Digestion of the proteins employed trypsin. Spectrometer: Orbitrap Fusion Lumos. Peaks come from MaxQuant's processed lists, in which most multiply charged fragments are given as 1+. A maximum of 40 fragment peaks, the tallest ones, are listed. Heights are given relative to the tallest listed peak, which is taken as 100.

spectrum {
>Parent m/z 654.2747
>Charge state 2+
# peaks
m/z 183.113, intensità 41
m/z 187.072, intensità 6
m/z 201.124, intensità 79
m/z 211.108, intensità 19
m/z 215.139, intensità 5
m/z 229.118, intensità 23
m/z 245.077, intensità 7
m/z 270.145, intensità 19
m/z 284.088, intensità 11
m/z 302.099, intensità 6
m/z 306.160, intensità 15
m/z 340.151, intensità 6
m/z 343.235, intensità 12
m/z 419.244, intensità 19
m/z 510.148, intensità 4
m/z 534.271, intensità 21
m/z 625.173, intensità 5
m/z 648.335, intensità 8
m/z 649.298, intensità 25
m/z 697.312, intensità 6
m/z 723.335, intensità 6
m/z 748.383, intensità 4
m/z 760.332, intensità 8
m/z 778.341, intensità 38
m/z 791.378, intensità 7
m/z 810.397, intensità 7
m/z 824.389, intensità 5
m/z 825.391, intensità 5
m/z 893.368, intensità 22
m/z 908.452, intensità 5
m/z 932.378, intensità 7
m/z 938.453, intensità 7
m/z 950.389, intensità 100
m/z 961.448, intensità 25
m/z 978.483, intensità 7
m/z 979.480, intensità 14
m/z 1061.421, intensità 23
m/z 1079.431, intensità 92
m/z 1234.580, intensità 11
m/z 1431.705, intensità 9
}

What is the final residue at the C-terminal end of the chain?
Arginine, R.

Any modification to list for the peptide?
No reportable modification.

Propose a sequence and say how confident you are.
EVEGDEDDLMR (prob. 0.99)

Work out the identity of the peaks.
mz,ion
306.160,y(2)
419.244,y(3)
534.271,y(4)
649.298,y(5)
778.341,y(6)
893.368,y(7)
950.389,y(8)
1079.431,y(9)
229.118,b(2)
760.332,y(6)-H2O
932.378,y(8)-H2O
1061.421,y(9)-H2O
211.108,b(2)-H2O
340.151,b(3)-H2O
201.124,a(2)
187.072,int(EG)
245.077,int(DE)
284.088,int(EGD-H2O)
302.099,int(EGD)

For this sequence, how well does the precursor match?
Calc. m/z 654.2746, error +0.1 ppm.